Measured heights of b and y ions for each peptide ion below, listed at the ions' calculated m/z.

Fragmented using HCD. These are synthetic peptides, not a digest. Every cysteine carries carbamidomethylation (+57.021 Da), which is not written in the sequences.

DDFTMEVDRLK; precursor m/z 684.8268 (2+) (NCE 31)
147.113	7	y1
231.061	26	b2
260.197	5	y2
378.130	31	b3
380.222	2	y6++
416.298	26	y3
445.742	11	y7++
479.177	33	b4
496.266	26	y8++
531.325	24	y4
569.800	34	y9++
610.218	3	b5
627.313	11	y10++
630.393	46	y5
739.260	4	b6
759.436	87	y6
890.476	100	y7
991.524	72	y8
1109.457	8	b9
1138.593	9	y9
1222.541	5	b10

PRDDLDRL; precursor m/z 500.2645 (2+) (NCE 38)
132.102	82	y1
254.161	73	b2
288.203	47	y2
369.188	31	b3
403.230	78	y3
484.215	80	b4
516.314	43	y4
631.341	43	y5
712.326	100	b6
746.368	55	y6

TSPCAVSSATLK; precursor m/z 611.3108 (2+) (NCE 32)
147.113	4	y1
189.087	6	b2
260.197	2	y2
361.245	2	y3
468.745	4	y9++
517.271	100	y10++
519.314	3	y5
560.787	3	y11++
606.346	12	y6
705.414	11	y7
776.451	23	y8
936.482	17	y9
1033.535	14	y10

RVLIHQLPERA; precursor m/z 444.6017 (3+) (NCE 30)
236.629	11	y4++
246.156	7	y2
293.171	1	y5++
310.206	27	b5++
369.261	12	b3
374.235	75	b6++
375.199	2	y3
425.730	11	y7++
430.777	13	b7++
472.251	100	y4
482.345	64	b4
543.825	2	b9++
585.336	45	y5
588.348	1	y10++
619.404	55	b5
713.394	40	y6
747.462	4	b6
850.453	2	y7
860.547	1	b7

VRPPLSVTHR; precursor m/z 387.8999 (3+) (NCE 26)
156.593	3	y2++
175.119	19	y1
207.116	13	y3++
225.645	14	b4++
256.177	17	b2
256.651	10	y4++
282.187	3	b5++
300.167	11	y5++
312.178	18	y2
325.703	9	b6++
353.230	67	b3
375.237	1	b7++
405.235	3	y7++
413.226	100	y3
425.761	2	b8++
453.761	8	y8++
494.290	2	b9++
512.294	33	y4
531.812	4	y9++
563.366	29	b5
599.326	85	y5
650.398	43	b6
712.410	5	y6
749.467	6	b7
809.463	1	y7
850.515	2	b8

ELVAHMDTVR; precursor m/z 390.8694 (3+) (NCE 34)
175.119	34	y1
274.187	6	y2
375.235	34	y3
379.684	89	y6++
415.203	33	y7++
464.737	8	y8++
490.262	34	y4
621.302	100	y5
758.361	15	y6
829.398	8	y7

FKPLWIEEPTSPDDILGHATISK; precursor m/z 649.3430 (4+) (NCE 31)
147.113	11	y1
234.145	35	y2
276.171	31	b2
328.690	6	y6++
336.697	6	b5++
347.229	9	y3
352.201	2	y10+++
357.201	5	y7++
393.239	4	b6++
413.743	9	y8++
422.894	15	y12+++
448.277	13	y4
451.905	4	y13+++
457.760	3	b7++
470.285	5	y9++
486.307	4	b4
517.939	63	y15+++
519.314	18	y5
522.282	3	b8++
527.798	8	y10++
585.312	13	y11++
621.332	2	b10++
633.838	100	y12++
656.373	18	y6
672.387	23	b5
677.354	68	y13++
713.394	55	y7
727.878	24	y14++
741.383	5	y20+++
776.404	96	y15++
785.471	15	b6
826.478	39	y8
840.926	2	y16++
905.447	6	y17++
914.513	15	b7
939.562	13	y9
1043.556	20	b8
1054.589	11	y10
1169.616	6	y11
1266.669	33	y12
1328.688	2	b11
1353.701	7	y13
1454.749	4	y14
1551.801	2	y15

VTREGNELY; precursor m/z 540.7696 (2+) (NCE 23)
182.081	69	y1
201.123	4	b2
295.165	19	y2
357.224	5	b3
393.691	40	b7++
424.208	1	y3
450.233	55	b8++
486.267	2	b4
657.331	6	b6
724.315	2	y6
786.374	99	b7
880.416	6	y7
899.458	100	b8
981.464	4	y8

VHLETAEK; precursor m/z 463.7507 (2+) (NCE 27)
147.113	13	y1
237.135	44	b2
350.219	8	b3
414.217	100	y7++
448.240	9	y4
479.261	3	b4
577.283	10	y5
651.346	6	b6
690.367	71	y6
780.389	6	b7
827.426	2	y7